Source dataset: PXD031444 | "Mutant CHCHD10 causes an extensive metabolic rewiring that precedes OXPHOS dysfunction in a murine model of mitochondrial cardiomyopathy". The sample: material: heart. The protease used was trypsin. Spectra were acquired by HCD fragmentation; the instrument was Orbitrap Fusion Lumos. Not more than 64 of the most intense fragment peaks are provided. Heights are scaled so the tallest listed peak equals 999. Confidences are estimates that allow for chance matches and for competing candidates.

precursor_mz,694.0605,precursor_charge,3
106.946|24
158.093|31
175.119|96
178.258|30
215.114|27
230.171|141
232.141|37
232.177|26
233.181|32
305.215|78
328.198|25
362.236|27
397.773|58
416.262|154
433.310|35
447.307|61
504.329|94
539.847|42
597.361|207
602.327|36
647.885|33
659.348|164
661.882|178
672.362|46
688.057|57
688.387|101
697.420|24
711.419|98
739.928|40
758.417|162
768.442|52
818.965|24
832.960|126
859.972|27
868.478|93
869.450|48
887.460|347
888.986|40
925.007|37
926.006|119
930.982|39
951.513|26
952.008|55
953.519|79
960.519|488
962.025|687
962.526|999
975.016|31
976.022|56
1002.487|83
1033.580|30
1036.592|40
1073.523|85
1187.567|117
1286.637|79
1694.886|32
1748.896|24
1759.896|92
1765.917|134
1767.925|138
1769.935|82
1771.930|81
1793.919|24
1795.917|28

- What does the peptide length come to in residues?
  Peptide length = 15 residues.

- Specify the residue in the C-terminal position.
  The residue is arginine (R).

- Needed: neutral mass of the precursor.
  2079.160 Da, i.e. (m/z − 1.00728) × 3.

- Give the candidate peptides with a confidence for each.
  (+304.21)-GK(+304.21)VNADEVGGEALGR
Conf.: near certain, 99%

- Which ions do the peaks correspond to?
  887.460: y9
597.361: b6++
661.882: b7++
659.348: y7
758.417: y8
416.262: y4
832.960: b11++
1187.567: y12
688.387: p-NH3+++
711.419: b8++
175.119: y1
504.329: b4++
868.478: b12++
1073.523: y11
1002.487: y10
1286.637: y13
305.215: tag ion
447.307: b3++
397.773: b2++
688.057: p-H2O+++
768.442: b10++
869.450: y9-H2O
539.847: b5++
739.928: b9++
232.141: y2
602.327: y6
158.093: y1-NH3
859.972: y14++
215.114: y2-NH3
362.236: b1
328.198: y3-NH3

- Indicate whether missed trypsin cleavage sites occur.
  1 in total, after K2.

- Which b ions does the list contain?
  b1, b2, b3, b4, b5, b6, b7, b8, b9, b10, b11 and b12.